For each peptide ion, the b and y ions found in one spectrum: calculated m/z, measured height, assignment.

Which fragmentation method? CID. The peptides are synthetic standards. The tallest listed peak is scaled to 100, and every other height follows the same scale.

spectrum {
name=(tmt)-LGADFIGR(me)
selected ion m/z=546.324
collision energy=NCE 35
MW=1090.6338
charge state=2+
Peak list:
• 903.514 — 24 = b7
• 846.492 — 20 = b6
• 749.394 — 36 = y7
• 733.408 — 27 = b5
• 692.373 — 4 = y6
• 621.336 — 5 = y5
• 586.340 — 100 = b4
• 506.309 — 98 = y4
• 471.313 — 8 = b3
• 400.276 — 6 = b2
• 359.240 — 2 = y3
• 343.254 — 14 = b1
• 246.156 — 2 = y2
• 189.135 — 7 = y1
}

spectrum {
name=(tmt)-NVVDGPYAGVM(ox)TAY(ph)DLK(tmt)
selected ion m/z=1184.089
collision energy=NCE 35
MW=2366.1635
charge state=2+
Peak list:
• 1991.902 — 1 = b16
• 1878.818 — 2 = b15
• 1825.828 — 1 = y14
• 1710.801 — 13 = y13
• 1653.780 — 2 = y12
• 1556.727 — 4 = y11
• 1520.762 — 1 = b13
• 1449.724 — 1 = b12
• 1393.664 — 4 = y10
• 1348.677 — 2 = b11
• 1322.626 — 6 = y9
• 1265.605 — 2 = y8
• 1201.641 — 4 = b10
• 1166.537 — 35 = y7
• 1102.573 — 6 = b9
• 1045.552 — 11 = b8
• 1019.501 — 5 = y6
• 1012.486 — 5 = y16++
• 974.514 — 5 = b7
• 962.952 — 1 = y15++
• 918.453 — 2 = y5
• 913.418 — 2 = y14++
• 847.416 — 4 = y4
• 827.393 — 1 = y12++
• 811.451 — 1 = b6
• 714.398 — 6 = b5
• 657.377 — 100 = b4
• 604.387 — 2 = y3
• 542.350 — 11 = b3
• 489.360 — 15 = y2
• 443.282 — 8 = b2
• 376.276 — 6 = y1
• 344.213 — 3 = b1
}

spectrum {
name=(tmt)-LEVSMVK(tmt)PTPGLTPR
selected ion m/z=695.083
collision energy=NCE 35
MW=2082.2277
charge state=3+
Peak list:
• 1245.764 — 3 = b7
• 1195.736 — 3 = y9
• 955.065 — 16 = b14++
• 906.539 — 28 = b13++
• 888.506 — 8 = b6
• 870.998 — 25 = y14++
• 856.015 — 13 = b12++
• 838.478 — 49 = y8
• 806.476 — 22 = y13++
• 799.473 — 8 = b11++
• 789.438 — 8 = b5
• 770.962 — 1 = b10++
• 756.942 — 11 = y12++
• 741.425 — 4 = y7
• 722.436 — 16 = b9++
• 713.426 — 8 = y11++
• 671.912 — 7 = b8++
• 658.397 — 10 = b4
• 647.906 — 10 = y10++
• 640.378 — 13 = y6
• 623.386 — 100 = b7++
• 598.372 — 18 = y9++
• 571.365 — 8 = b3
• 543.325 — 3 = y5
• 486.303 — 1 = y4
• 472.297 — 14 = b2
• 373.219 — 1 = y3
• 343.254 — 7 = b1
• 272.172 — 3 = y2
}

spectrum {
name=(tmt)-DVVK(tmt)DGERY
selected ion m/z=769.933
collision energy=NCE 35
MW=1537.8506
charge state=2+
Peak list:
• 1201.683 — 7 = b7
• 1194.668 — 6 = y8
• 1095.600 — 4 = y7
• 1015.619 — 100 = b5
• 996.531 — 4 = y6
• 900.592 — 6 = b4
• 679.396 — 41 = b8++
• 639.273 — 4 = y5
• 601.345 — 4 = b7++
• 597.838 — 73 = y8++
• 548.303 — 1 = y7++
• 543.334 — 3 = b3
• 524.246 — 92 = y4
• 508.313 — 9 = b5++
• 450.800 — 2 = b4++
• 444.266 — 4 = b2
• 345.197 — 8 = b1
• 338.182 — 9 = y2
}

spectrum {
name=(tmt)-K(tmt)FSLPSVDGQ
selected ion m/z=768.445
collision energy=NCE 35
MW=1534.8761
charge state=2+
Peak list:
• 1217.766 — 3 = b7
• 1118.697 — 2 = b6
• 934.613 — 21 = b4
• 821.529 — 4 = b3
• 734.497 — 2 = b2
• 715.362 — 2 = y7
• 695.411 — 18 = b9++
• 666.900 — 100 = b8++
• 609.387 — 13 = b7++
• 602.278 — 11 = y6
• 587.428 — 4 = b1
• 559.852 — 12 = b6++
• 516.336 — 2 = b5++
• 418.193 — 1 = y4
}